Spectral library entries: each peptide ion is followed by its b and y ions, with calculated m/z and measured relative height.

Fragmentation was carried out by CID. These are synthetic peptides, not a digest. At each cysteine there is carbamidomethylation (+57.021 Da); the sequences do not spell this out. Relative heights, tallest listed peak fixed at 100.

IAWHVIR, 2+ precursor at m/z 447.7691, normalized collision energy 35
175.119 / 4 (y1)
185.128 / 6 (b2)
262.669 / 8 (y4²⁺)
288.203 / 7 (y2)
304.171 / 1 (b5²⁺)
355.708 / 100 (y5²⁺)
360.713 / 1 (b6²⁺)
371.208 / 4 (b3)
387.271 / 19 (y3)
391.227 / 36 (y6²⁺)
508.267 / 6 (b4)
524.330 / 36 (y4)
607.335 / 6 (b5)
710.410 / 35 (y5)
720.419 / 6 (b6)
781.447 / 7 (y6)

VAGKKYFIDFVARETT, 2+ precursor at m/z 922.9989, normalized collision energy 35
350.156 / 1 (y3)
356.229 / 6 (b4)
454.274 / 1 (b8²⁺)
484.324 / 11 (b5)
506.257 / 8 (y4)
526.275 / 1 (y9²⁺)
577.294 / 18 (y5)
585.321 / 1 (b10²⁺)
634.856 / 1 (b11²⁺)
647.388 / 16 (b6)
670.374 / 1 (b12²⁺)
676.362 / 13 (y6)
681.340 / 1 (y11²⁺)
745.388 / 13 (y12²⁺)
748.425 / 26 (b13²⁺)
794.456 / 17 (b7)
809.435 / 13 (y13²⁺)
812.946 / 37 (b14²⁺)
823.431 / 94 (y7)
837.946 / 21 (y14²⁺)
863.470 / 75 (b15²⁺)
873.465 / 15 (y15²⁺)
907.540 / 22 (b8)
938.458 / 43 (y8)
1022.567 / 48 (b9)
1051.542 / 37 (y9)
1169.635 / 9 (b10)
1198.610 / 75 (y10)
1268.704 / 12 (b11)
1339.741 / 10 (b12)
1361.674 / 100 (y11)
1489.769 / 42 (y12)
1495.842 / 1 (b13)
1617.864 / 1 (y13)
1624.885 / 1 (b14)
1674.885 / 1 (y14)

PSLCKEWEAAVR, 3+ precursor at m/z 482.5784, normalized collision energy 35
173.116 / 1 (y3²⁺)
175.119 / 3 (y1)
185.092 / 6 (b2)
208.634 / 1 (y4²⁺)
273.156 / 1 (y5²⁺)
274.187 / 5 (y2)
293.655 / 1 (b5²⁺)
298.176 / 4 (b3)
345.224 / 10 (y3)
358.176 / 8 (b6²⁺)
366.195 / 3 (y6²⁺)
416.262 / 31 (y4)
430.717 / 3 (y7²⁺)
451.215 / 10 (b7²⁺)
458.207 / 6 (b4)
494.764 / 5 (y8²⁺)
515.737 / 6 (b8²⁺)
545.304 / 19 (y5)
551.255 / 3 (b9²⁺)
574.779 / 15 (y9²⁺)
586.302 / 6 (b5)
586.774 / 6 (b10²⁺)
631.322 / 67 (y10²⁺)
636.308 / 1 (b11²⁺)
674.838 / 100 (y11²⁺)
715.344 / 3 (b6)
731.383 / 12 (y6)
860.426 / 5 (y7)
901.424 / 1 (b7)
988.521 / 2 (y8)
1030.466 / 1 (b8)
1101.503 / 1 (b9)
1148.552 / 1 (y9)
1172.541 / 1 (b10)

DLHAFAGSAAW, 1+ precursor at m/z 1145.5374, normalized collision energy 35
347.171 / 1 (y3)
366.177 / 3 (b3)
434.203 / 1 (y4)
437.214 / 6 (b4)
491.225 / 1 (y5)
562.262 / 1 (y6)
584.283 / 11 (b5)
655.320 / 21 (b6)
709.330 / 5 (y7)
712.341 / 13 (b7)
780.367 / 3 (y8)
799.373 / 16 (b8)
870.410 / 28 (b9)
917.426 / 12 (y9)
941.448 / 100 (b10)
1030.510 / 6 (y10)

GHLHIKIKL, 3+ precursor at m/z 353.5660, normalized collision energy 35
132.102 / 9 (y1)
187.144 / 1 (y3²⁺)
195.088 / 46 (b2)
223.119 / 10 (b4²⁺)
251.192 / 15 (y4²⁺)
260.197 / 7 (y2)
279.661 / 5 (b5²⁺)
307.734 / 55 (y5²⁺)
308.172 / 55 (b3)
343.708 / 9 (b6²⁺)
373.281 / 12 (y3)
376.263 / 20 (y6²⁺)
400.250 / 7 (b7²⁺)
432.805 / 100 (y7²⁺)
445.231 / 35 (b4)
464.298 / 68 (b8²⁺)
501.335 / 26 (y8²⁺)
501.376 / 26 (y4)
558.315 / 9 (b5)
614.460 / 11 (y5)
686.410 / 3 (b6)
751.519 / 5 (y6)
799.494 / 3 (b7)

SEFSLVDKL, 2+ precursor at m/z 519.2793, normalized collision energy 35
217.082 / 46 (b2)
260.197 / 9 (y2)
294.192 / 1 (y5²⁺)
364.150 / 17 (b3)
375.224 / 27 (y3)
411.242 / 15 (y7²⁺)
451.182 / 6 (b4)
453.732 / 17 (b8²⁺)
474.292 / 39 (y4)
564.266 / 18 (b5)
587.376 / 13 (y5)
663.335 / 24 (b6)
674.408 / 37 (y6)
778.362 / 16 (b7)
821.477 / 100 (y7)
906.457 / 43 (b8)
950.519 / 1 (y8)

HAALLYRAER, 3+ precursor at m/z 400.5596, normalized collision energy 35
175.119 / 5 (y1)
188.103 / 1 (y3²⁺)
197.116 / 1 (b4²⁺)
209.103 / 12 (b2)
253.658 / 1 (b5²⁺)
266.154 / 1 (y4²⁺)
280.140 / 1 (b3)
304.162 / 1 (y2)
335.190 / 1 (b6²⁺)
347.685 / 1 (y5²⁺)
375.199 / 3 (y3)
393.224 / 2 (b4)
404.227 / 1 (y6²⁺)
413.240 / 1 (b7²⁺)
448.759 / 1 (b8²⁺)
460.769 / 8 (y7²⁺)
496.288 / 74 (y8²⁺)
506.309 / 3 (b5)
513.280 / 7 (b9²⁺)
531.806 / 100 (y9²⁺)
669.372 / 1 (b6)
694.363 / 1 (y5)
807.447 / 1 (y6)
825.473 / 1 (b7)
896.510 / 1 (b8)
920.531 / 1 (y7)
1025.553 / 1 (b9)

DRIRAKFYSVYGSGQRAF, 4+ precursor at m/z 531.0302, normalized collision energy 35
166.086 / 9 (y1)
181.112 / 1 (b4³⁺)
193.113 / 1 (b3²⁺)
197.116 / 1 (y3²⁺)
237.123 / 3 (y2)
247.489 / 1 (b6³⁺)
261.145 / 2 (y4²⁺)
271.164 / 1 (b4²⁺)
272.135 / 4 (b2)
289.656 / 5 (y5²⁺)
296.512 / 1 (b7³⁺)
306.682 / 1 (b5²⁺)
350.866 / 3 (b8³⁺)
370.730 / 3 (b6²⁺)
385.219 / 2 (b3)
393.224 / 11 (y3)
467.254 / 20 (b11³⁺)
486.261 / 20 (b12³⁺)
492.749 / 42 (y9²⁺)
515.272 / 21 (b13³⁺)
521.283 / 19 (y4)
525.796 / 1 (b8²⁺)
527.600 / 1 (y14³⁺)
534.279 / 6 (b14³⁺)
536.265 / 2 (y10²⁺)
541.320 / 1 (b4)
569.312 / 7 (b9²⁺)
578.305 / 45 (y5)
579.634 / 15 (y15³⁺)
612.358 / 3 (b5)
617.328 / 3 (y16³⁺)
618.846 / 79 (b10²⁺)
652.678 / 49 (b17³⁺)
665.337 / 28 (y6)
669.362 / 4 (y17³⁺)
691.330 / 17 (y12²⁺)
700.378 / 100 (b11²⁺)
722.358 / 48 (y7)
728.888 / 39 (b12²⁺)
740.453 / 1 (b6)
755.378 / 1 (y13²⁺)
772.404 / 8 (b13²⁺)
800.915 / 2 (b14²⁺)
885.421 / 8 (y8)
887.521 / 1 (b7)
925.489 / 1 (y16²⁺)
978.514 / 1 (b17²⁺)
984.490 / 1 (y9)
1003.540 / 1 (y17²⁺)
1050.584 / 1 (b8)
1071.522 / 1 (y10)

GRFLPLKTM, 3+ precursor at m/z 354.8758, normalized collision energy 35
150.058 / 1 (y1)
181.103 / 1 (b3²⁺)
190.104 / 1 (y3²⁺)
214.130 / 3 (b2)
237.645 / 13 (b4²⁺)
251.106 / 1 (y2)
286.171 / 26 (b5²⁺)
295.173 / 100 (y5²⁺)
342.713 / 15 (b6²⁺)
361.198 / 19 (b3)
379.201 / 11 (y3)
406.761 / 1 (b7²⁺)
425.249 / 1 (y7²⁺)
457.285 / 5 (b8²⁺)
474.282 / 65 (b4)
492.285 / 20 (y4)
503.299 / 1 (y8²⁺)
571.335 / 1 (b5)
589.338 / 68 (y5)
684.419 / 1 (b6)
812.514 / 1 (b7)

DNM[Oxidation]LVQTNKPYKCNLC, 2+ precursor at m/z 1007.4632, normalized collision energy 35
292.133 / 1 (y2)
377.113 / 19 (b3)
406.175 / 2 (y3)
490.197 / 13 (b4)
541.760 / 1 (y8²⁺)
566.206 / 9 (y4)
589.265 / 20 (b5)
649.305 / 1 (y10²⁺)
694.301 / 15 (y5)
713.334 / 4 (y11²⁺)
717.324 / 5 (b6)
724.864 / 1 (b12²⁺)
762.869 / 7 (y12²⁺)
804.879 / 7 (b13²⁺)
818.371 / 7 (b7)
819.411 / 8 (y13²⁺)
857.364 / 5 (y6)
861.901 / 21 (b14²⁺)
892.928 / 13 (y14²⁺)
918.443 / 61 (b15²⁺)
932.414 / 8 (b8)
949.950 / 92 (y15²⁺)
954.417 / 100 (y7)
1060.509 / 4 (b9)
1082.512 / 18 (y8)
1157.562 / 2 (b10)
1196.555 / 14 (y9)
1297.603 / 24 (y10)
1320.625 / 7 (b11)
1425.661 / 22 (y11)
1448.720 / 13 (b12)
1524.730 / 12 (y12)
1608.751 / 1 (b13)
1637.814 / 3 (y13)
1722.794 / 1 (b14)